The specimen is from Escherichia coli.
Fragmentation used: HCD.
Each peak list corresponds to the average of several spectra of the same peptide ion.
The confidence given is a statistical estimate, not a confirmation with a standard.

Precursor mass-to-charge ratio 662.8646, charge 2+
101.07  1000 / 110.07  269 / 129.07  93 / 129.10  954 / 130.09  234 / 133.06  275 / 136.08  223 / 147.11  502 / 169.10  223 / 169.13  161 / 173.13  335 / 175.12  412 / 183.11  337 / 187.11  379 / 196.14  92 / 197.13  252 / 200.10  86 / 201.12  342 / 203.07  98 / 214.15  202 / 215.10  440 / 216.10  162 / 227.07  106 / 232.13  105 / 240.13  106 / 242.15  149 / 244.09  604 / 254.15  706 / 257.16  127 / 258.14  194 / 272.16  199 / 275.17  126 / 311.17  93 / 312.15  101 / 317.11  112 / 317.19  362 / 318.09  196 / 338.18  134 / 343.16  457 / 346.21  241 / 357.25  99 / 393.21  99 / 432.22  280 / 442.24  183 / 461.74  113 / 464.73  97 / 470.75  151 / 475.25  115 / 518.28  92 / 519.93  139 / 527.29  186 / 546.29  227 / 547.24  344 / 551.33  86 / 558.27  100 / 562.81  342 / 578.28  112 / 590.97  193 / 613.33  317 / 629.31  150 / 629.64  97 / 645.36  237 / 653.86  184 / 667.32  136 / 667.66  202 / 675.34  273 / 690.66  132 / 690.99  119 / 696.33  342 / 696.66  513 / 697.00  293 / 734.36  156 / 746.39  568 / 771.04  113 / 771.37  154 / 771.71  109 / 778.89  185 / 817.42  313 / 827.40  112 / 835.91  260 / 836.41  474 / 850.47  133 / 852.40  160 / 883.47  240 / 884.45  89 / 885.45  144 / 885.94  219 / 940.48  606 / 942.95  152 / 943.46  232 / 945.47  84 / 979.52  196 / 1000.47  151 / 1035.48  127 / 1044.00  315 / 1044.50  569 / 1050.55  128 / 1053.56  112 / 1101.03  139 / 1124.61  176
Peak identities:
147.11 → y1 +K
275.17 → y2 +Q
346.21 → y3 +A
475.25 → y4 +E
546.29 → y5 +A
645.36 → y6 +V
746.39 → y7 +T
883.47 → y8 +H
442.24 → y8^2
940.48 → y9 +G
470.75 → y9^2
1053.56 → y10 +L
527.29 → y10^2
1124.61 → y11 +A
562.81 → y11^2
613.33 → y12^2 +T
201.12 → b2 +VT
272.16 → b3 +A
850.47 → b9
979.52 → b10 +E
1050.55 → b11 +A
129.10 → y1-H2O
130.09 → y1-NH3
257.16 → y2-H2O
258.14 → y2-NH3
461.74 → y9-H2O^2
518.28 → y10-H2O^2
183.11 → b2-H2O
254.15 → b3-H2O
173.13 → a2
653.86 → precursor-H2O^2
242.15 → internal ALG
101.07 → imm. Q
110.07 → imm. H
Sequence: VTALGHTVAEAQK (99%)
Modifications: none
Molecular formula: C57H97N17O19
Bonds covered: 12 of 12
Species: Escherichia coli
Residues the ladder does not order: none